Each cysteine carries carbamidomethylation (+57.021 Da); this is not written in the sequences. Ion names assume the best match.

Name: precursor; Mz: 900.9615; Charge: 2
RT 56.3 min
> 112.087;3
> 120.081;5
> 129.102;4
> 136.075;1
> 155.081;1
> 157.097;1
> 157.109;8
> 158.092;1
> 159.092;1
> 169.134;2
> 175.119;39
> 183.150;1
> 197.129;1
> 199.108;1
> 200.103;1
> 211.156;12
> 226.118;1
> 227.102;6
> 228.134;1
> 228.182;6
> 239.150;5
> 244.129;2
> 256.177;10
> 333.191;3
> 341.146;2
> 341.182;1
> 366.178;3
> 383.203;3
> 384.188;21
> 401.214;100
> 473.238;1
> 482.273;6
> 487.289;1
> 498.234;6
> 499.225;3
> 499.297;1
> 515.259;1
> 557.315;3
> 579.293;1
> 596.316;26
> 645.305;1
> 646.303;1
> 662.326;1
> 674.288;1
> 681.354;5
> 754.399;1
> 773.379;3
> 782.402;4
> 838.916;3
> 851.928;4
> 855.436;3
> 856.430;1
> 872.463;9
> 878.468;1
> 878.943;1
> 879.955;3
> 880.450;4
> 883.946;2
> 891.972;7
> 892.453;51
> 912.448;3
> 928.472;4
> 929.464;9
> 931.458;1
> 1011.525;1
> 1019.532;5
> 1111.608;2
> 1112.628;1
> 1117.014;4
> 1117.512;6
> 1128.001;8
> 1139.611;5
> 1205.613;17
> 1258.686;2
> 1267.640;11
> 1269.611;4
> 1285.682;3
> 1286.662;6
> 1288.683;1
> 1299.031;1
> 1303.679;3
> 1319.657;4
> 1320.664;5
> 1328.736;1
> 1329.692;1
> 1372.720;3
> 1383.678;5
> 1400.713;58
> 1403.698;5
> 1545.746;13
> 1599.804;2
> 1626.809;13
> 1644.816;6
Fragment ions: 175.119: y1 +R; 401.214: y3 +PE; 515.259: y4 +N; 662.326: y5 +F; 872.463: y7 +PI; 1019.532: y8 +F; 1205.613: y9 +W; 1319.657: y10 +N; 1545.746: y12 +PQ[+0.9840]; 773.379: y12++; 1644.816: y13 +V; 256.177: b2 +RV; 482.273: b4 +PQ[+0.9840]; 596.316: b5 +N; 782.402: b6 +W; 929.464: b7 +F; 1139.611: b9 +PI; 1286.662: b10 +F; 1400.713: b11 +N; 1626.809: b13 +PE; 157.109: y1-H2O; 158.092: y1-NH3; 383.203: y3-H2O; 384.188: y3-NH3; 498.234: y4-NH3; 645.305: y5-NH3; 855.436: y7-NH3; 239.150: b2-NH3; 579.293: b5-NH3; 1383.678: b11-NH3; 228.182: a2; 754.399: a6; 1111.608: a9; 1372.720: a11; 892.453: prec-NH3++; 169.134: internal VP-CO; 197.129: internal VP; 199.108: internal PQ[+0.9840]-CO; 227.102: internal PQ[+0.9840]; 341.146: internal PQ[+0.9840]N; 112.087: imm R-NH3; 120.081: imm F; 159.092: imm W; 1320.664: y10 iso1
Best match: RVPQ[+0.9840]NWFPIFNPER
Conf.: 0.98
PTMs: deamidation on Q4
Monoisotopic mass: 1799.9107 Da
Bonds covered: 10 of 13
Source protein: Mitochondrial genome maintenance exonuclease 1 (MGME1, Q9BQP7)
Protein positions: 95-108
Taxon: Homo sapiens
Neutral mass: 1799.908 Da

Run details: Material from Homo sapiens was analysed. enzyme=trypsin. Acquired with HCD fragmentation.